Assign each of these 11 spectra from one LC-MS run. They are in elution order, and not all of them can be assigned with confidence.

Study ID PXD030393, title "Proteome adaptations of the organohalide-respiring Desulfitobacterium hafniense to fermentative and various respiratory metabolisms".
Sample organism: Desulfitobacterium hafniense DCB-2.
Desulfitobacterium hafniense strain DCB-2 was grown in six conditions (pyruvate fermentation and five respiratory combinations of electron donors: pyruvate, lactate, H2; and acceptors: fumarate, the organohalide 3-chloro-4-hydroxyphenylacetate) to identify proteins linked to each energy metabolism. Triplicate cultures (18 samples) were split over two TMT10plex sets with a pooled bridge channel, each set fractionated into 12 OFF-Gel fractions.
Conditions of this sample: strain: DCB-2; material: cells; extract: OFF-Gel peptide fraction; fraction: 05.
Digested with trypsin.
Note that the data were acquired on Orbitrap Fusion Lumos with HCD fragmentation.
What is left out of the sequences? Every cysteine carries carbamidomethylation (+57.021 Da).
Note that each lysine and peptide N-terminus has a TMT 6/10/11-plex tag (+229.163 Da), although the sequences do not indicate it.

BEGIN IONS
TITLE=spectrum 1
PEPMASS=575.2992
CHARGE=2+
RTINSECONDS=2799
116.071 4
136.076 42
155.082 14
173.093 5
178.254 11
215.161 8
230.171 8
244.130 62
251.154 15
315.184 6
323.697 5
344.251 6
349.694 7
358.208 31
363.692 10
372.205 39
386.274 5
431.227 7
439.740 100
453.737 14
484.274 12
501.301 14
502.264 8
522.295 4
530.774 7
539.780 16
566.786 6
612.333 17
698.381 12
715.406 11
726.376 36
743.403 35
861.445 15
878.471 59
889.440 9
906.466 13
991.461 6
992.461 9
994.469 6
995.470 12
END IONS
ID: RDQNYPGA
Probability correct: 0.99
Modified residues: only the fixed ones
Error: +5.3 ppm
Explained intensity: 60%
Protein: Protease 1 (P15636)
Protein's organism: Achromobacter lyticus
Residues whose order the peaks leave open: Q3-N4
Peak identities: 244.130 -> y3, 386.274 -> b1, 501.301 -> b2, 743.403 -> b4, 372.205 -> b4++, 906.466 -> b5, 453.737 -> b5++, 502.264 -> b6++, 530.774 -> b7++, 484.274 -> b2-NH3, 612.333 -> b3-NH3, 726.376 -> b4-NH3, 363.692 -> b4-NH3++, 889.440 -> b5-NH3, 715.406 -> a4, 878.471 -> a5, 566.786 -> precursor-NH3++, 155.082 -> int. PG, 136.076 -> imm(Y), 230.171 -> intact tag

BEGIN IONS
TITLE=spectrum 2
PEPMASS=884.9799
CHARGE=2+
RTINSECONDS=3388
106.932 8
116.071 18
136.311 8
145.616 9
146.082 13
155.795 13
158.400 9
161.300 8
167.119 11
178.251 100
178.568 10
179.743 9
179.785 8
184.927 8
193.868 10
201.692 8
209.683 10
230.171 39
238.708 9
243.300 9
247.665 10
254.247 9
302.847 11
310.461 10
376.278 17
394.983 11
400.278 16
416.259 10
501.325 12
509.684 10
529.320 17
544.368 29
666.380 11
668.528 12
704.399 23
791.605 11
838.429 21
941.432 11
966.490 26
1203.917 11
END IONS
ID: VAEHGDQVCPAK
Probability correct: 0.99
Modified residues: only the fixed ones
Error: +6.2 ppm
Explained intensity: 35%
Protein: Alkyl hydroperoxide reductase C (Dhaf_0476, B8FTZ4)
Protein's organism: Desulfitobacterium hafniense
Residues whose order the peaks leave open: V1-A2, G5-D6, P10-A11
Peak identities: 376.278 -> y1, 544.368 -> y3, 704.399 -> y4, 400.278 -> b2, 529.320 -> b3, 666.380 -> b4, 838.429 -> b6, 966.490 -> b7, 501.325 -> a3, 230.171 -> intact tag

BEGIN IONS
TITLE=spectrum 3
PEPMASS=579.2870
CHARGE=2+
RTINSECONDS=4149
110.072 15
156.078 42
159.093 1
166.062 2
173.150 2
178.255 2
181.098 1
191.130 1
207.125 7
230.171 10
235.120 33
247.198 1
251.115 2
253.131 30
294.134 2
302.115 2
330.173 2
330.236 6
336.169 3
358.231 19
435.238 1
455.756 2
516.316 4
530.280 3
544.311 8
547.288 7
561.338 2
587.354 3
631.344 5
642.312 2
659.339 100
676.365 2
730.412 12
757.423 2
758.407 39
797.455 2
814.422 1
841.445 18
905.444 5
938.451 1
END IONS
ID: QWDVM(ox)PH
Probability correct: 0.99
Modified residues: oxidation on M5
Error: +4.9 ppm
Explained intensity: 90%
Protein: Carbon monoxide dehydrogenase (Dhaf_3792, B8FRP8)
Protein's organism: Desulfitobacterium hafniense
Residues whose order the peaks leave open: none
Peak identities: 156.078 -> y1, 253.131 -> y2, 358.231 -> b1, 544.311 -> b2, 659.339 -> b3, 758.407 -> b4, 905.444 -> b5, 235.120 -> y2-H2O, 336.169 -> y3-CH4SO, 435.238 -> y4-CH4SO, 642.312 -> b3-NH3, 841.445 -> b5-CH4SO, 330.236 -> a1, 516.316 -> a2, 631.344 -> a3, 730.412 -> a4, 547.288 -> precursor-CH4SO++, 302.115 -> int. WD, 110.072 -> imm(H), 159.093 -> imm(W), 230.171 -> intact tag

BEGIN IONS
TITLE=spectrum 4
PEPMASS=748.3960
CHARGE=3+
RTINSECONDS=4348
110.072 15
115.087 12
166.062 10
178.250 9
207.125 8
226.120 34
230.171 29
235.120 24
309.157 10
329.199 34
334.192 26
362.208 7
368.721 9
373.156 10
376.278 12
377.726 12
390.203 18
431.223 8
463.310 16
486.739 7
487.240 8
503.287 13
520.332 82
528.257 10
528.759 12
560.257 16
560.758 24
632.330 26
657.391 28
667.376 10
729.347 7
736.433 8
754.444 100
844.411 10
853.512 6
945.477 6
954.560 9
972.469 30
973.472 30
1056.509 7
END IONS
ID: CIEDPQM(ox)AVTVPHGSK
Probability correct: 0.99
Modified residues: oxidation on M7
Error: +7.6 ppm
Explained intensity: 80%
Protein: Methyltransferase type 12 (Dhaf_4464, B8FVR5)
Protein's organism: Desulfitobacterium hafniense
Residues whose order the peaks leave open: D4-P5, M7-V9
Peak identities: 376.278 -> y1, 463.310 -> y2, 520.332 -> y3, 657.391 -> y4, 329.199 -> y4++, 754.444 -> y5, 377.726 -> y5++, 853.512 -> y6, 954.560 -> y7, 390.203 -> b1, 503.287 -> b2, 632.330 -> b3, 844.411 -> b5, 972.469 -> b6, 736.433 -> y5-H2O, 368.721 -> y5-H2O++, 729.347 -> b4-H2O, 362.208 -> a1, 207.125 -> int. PH-CO, 226.120 -> int. PQ, 235.120 -> int. PH, 334.192 -> int. VPH, 373.156 -> int. PQM(ox), 110.072 -> imm(H), 230.171 -> intact tag, 973.472 -> b6 M+1

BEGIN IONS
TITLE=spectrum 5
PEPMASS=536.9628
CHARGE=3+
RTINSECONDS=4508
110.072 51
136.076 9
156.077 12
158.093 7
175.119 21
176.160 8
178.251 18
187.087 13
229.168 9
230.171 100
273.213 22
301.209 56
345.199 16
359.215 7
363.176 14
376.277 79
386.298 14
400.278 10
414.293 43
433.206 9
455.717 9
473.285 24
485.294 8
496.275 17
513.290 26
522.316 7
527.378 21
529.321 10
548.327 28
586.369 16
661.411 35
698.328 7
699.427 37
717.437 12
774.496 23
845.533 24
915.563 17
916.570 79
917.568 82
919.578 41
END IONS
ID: EHNN(deam)ANILALGGR
Probability correct: 0.45
Other contenders: EHN(deam)NANILALGGR - 0.45
Localization is not certain.
Protein: Sugar-phosphate isomerase, RpiB/LacA/LacB family (Dhaf_4828, B8FZ71)
Protein's organism: Desulfitobacterium hafniense
Peak identities (first sequence): 175.119 -> y1, 473.285 -> y5, 586.369 -> y6, 359.215 -> b1, 496.275 -> b2, 363.176 -> b4++, 455.717 -> b6++, 158.093 -> y1-NH3, 110.072 -> imm(H), 230.171 -> intact tag

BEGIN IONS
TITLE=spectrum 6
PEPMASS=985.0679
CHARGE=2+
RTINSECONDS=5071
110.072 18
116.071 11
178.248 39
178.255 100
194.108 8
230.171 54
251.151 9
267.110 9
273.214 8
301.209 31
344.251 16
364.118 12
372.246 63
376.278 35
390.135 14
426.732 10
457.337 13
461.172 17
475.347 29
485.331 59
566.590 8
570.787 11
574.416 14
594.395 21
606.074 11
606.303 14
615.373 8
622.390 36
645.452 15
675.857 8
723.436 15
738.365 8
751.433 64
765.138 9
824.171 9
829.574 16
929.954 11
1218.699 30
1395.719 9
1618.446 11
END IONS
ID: AALHEPM(diox)EALAVVK
Probability correct: 0.90
Modified residues: dioxidation on M7
Error: +4.7 ppm
Explained intensity: 72%
Protein: Large ribosomal subunit protein uL1 (rplA, B8G1V1)
Protein's organism: Desulfitobacterium hafniense
Residues whose order the peaks leave open: P6-E8
Peak identities: 376.278 -> y1, 475.347 -> y2, 574.416 -> y3, 645.452 -> y4, 829.574 -> y6, 1218.699 -> y9, 301.209 -> b1, 372.246 -> b2, 485.331 -> b3, 622.390 -> b4, 751.433 -> b5, 570.787 -> b8++, 606.303 -> b9++, 1395.719 -> b11, 273.214 -> a1, 344.251 -> a2, 457.337 -> a3, 594.395 -> a4, 723.436 -> a5, 251.151 -> int. LH, 267.110 -> int. HE, 364.118 -> int. M(diox)EA, 390.135 -> int. EPM(diox), 461.172 -> int. PM(diox)EA, 110.072 -> imm(H), 230.171 -> intact tag

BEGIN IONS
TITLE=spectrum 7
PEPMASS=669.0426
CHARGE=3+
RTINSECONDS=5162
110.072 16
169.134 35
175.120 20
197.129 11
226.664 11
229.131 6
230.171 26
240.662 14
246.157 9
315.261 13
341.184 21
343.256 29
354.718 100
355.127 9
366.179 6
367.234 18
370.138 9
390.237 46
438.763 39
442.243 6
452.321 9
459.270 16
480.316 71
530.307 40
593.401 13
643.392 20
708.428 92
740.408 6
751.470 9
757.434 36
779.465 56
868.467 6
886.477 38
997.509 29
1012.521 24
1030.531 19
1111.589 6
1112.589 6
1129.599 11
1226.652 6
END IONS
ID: unknown

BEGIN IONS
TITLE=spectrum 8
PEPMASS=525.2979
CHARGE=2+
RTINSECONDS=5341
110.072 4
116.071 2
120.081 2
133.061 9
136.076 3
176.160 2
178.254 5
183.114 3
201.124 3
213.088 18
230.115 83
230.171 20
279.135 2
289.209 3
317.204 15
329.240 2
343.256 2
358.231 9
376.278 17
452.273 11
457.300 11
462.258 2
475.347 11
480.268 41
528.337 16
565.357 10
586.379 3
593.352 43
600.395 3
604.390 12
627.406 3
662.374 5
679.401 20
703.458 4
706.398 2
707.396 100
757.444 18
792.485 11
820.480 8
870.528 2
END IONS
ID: SYLNIPN
Probability correct: 0.99
Modified residues: only the fixed ones
Error: +5.4 ppm
Explained intensity: 73%
Protein: Biotin carboxylase (Dhaf_3507, B8FQ64)
Protein's organism: Desulfitobacterium hafniense
Residues whose order the peaks leave open: none
Peak identities: 133.061 -> y1, 230.115 -> y2, 317.204 -> b1, 480.268 -> b2, 593.352 -> b3, 707.396 -> b4, 820.480 -> b5, 213.088 -> y2-NH3, 462.258 -> b2-H2O, 289.209 -> a1, 452.273 -> a2, 565.357 -> a3, 679.401 -> a4, 792.485 -> a5, 136.076 -> imm(Y), 230.171 -> intact tag

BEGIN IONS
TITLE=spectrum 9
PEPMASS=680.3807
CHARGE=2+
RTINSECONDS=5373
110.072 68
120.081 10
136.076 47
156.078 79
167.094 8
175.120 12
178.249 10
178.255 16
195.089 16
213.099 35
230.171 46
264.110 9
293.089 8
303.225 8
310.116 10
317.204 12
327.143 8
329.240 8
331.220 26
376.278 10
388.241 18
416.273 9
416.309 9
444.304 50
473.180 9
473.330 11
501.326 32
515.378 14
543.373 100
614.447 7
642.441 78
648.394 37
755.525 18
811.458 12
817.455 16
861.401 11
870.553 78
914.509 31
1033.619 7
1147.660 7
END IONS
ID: TLVVIDYNGH
Probability correct: 0.99
Modified residues: only the fixed ones
Error: +5.2 ppm
Explained intensity: 72%
Protein: Rhodanese domain protein (Dhaf_1508, B8FP35)
Protein's organism: Desulfitobacterium hafniense
Residues whose order the peaks leave open: none
Peak identities: 156.078 -> y1, 213.099 -> y2, 327.143 -> y3, 331.220 -> b1, 444.304 -> b2, 543.373 -> b3, 642.441 -> b4, 755.525 -> b5, 870.553 -> b6, 1033.619 -> b7, 1147.660 -> b8, 195.089 -> y2-H2O, 310.116 -> y3-NH3, 473.180 -> y4-NH3, 303.225 -> a1, 416.309 -> a2, 515.378 -> a3, 614.447 -> a4, 110.072 -> imm(H), 136.076 -> imm(Y), 230.171 -> intact tag

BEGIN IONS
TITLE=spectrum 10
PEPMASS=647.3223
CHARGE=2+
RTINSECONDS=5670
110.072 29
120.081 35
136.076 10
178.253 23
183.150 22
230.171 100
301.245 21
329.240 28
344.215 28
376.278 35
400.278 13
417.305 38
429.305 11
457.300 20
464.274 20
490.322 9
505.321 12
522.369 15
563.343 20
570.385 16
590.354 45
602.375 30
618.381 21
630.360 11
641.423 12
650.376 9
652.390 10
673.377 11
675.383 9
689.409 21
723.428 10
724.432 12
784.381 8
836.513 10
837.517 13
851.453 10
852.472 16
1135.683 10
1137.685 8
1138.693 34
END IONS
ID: SFVSSNNFY
Probability correct: 0.35
Peak identities: 464.274 -> b2, 563.343 -> b3, 650.376 -> b4, 851.453 -> b6, 120.081 -> imm(F), 136.076 -> imm(Y), 230.171 -> intact tag

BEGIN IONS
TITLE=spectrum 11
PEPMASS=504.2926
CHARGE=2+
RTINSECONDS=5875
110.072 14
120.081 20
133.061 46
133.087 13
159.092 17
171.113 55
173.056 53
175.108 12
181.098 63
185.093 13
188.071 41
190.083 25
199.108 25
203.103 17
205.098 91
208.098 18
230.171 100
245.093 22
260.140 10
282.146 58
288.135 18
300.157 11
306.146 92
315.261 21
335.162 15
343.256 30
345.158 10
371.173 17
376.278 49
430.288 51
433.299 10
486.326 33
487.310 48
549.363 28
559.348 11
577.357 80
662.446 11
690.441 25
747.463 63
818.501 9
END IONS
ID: ISFIGAGN
Probability correct: 0.99
Modified residues: only the fixed ones
Error: +5.6 ppm
Explained intensity: 43%
Protein: Pyrroline-5-carboxylate reductase (proC, B8FUB4)
Protein's organism: Desulfitobacterium hafniense
Residues whose order the peaks leave open: none
Peak identities: 133.061 -> y1, 190.083 -> y2, 343.256 -> b1, 430.288 -> b2, 577.357 -> b3, 690.441 -> b4, 747.463 -> b5, 818.501 -> b6, 173.056 -> y2-NH3, 559.348 -> b3-H2O, 315.261 -> a1, 549.363 -> a3, 662.446 -> a4, 120.081 -> imm(F), 230.171 -> intact tag